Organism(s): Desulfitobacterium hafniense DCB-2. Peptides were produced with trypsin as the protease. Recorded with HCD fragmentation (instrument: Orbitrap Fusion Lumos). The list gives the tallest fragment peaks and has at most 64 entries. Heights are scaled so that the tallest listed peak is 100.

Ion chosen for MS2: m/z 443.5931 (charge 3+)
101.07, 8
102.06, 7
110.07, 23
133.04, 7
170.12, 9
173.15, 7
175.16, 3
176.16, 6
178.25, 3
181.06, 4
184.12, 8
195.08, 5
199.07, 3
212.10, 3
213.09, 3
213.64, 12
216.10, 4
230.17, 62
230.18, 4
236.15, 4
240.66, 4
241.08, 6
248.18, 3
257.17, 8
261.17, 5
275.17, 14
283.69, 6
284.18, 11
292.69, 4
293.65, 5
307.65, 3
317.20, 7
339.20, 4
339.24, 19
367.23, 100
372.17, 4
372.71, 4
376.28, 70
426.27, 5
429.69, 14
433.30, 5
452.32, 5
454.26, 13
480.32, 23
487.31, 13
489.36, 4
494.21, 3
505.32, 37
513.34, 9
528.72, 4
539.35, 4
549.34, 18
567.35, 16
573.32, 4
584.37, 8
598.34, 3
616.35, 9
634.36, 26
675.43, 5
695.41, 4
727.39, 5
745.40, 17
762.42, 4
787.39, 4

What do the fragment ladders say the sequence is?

In neutral form, the 3+ precursor at m/z 443.5931 has a mass of 1327.757 Da.

From a start of water plus a proton (19.018), the y ions read from the C-terminal end:
y1 376.28: +357.26 = K(+229.16)
y2 505.32: +129.04 = E
y3 634.36: +129.04 = E
y4 762.42: +128.06 = Q
Delta (MH+ - last y): 566.34 = a gap that this step does not resolve

b ions in order from the N-terminus, measured from a proton (1.007):
b1 367.23: +366.22 = H with the terminal +229.16
b2 480.32: +113.09 = L/I
b3 567.35: +87.03 = S
b4 695.41: +128.06 = Q
Step from the last b ion to MH+ less water: 615.34 = a gap that this step does not resolve

Peptide match (+229.16)-HLSQEEK(+229.16); calc. mass 1327.750 Da. Telling L from I takes more than these masses.

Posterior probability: 99%
Fragment matches:
101.07 → Q immonium
102.06 → E immonium
110.07 → H immonium
184.12 → b1^2
216.10 → internal SQ
230.17 → whole tag
240.66 → b2^2
275.17 → b3-18^2
284.18 → b3^2
339.20 → b4-18^2
339.24 → a1
367.23 → b1
372.71 → y4-18^2
376.28 → y1
452.32 → a2
480.32 → b2
487.31 → y2-18
505.32 → y2
539.35 → a3
549.34 → b3-18
567.35 → b3
616.35 → y3-18
634.36 → y3
695.41 → b4
745.40 → y4-17
762.42 → y4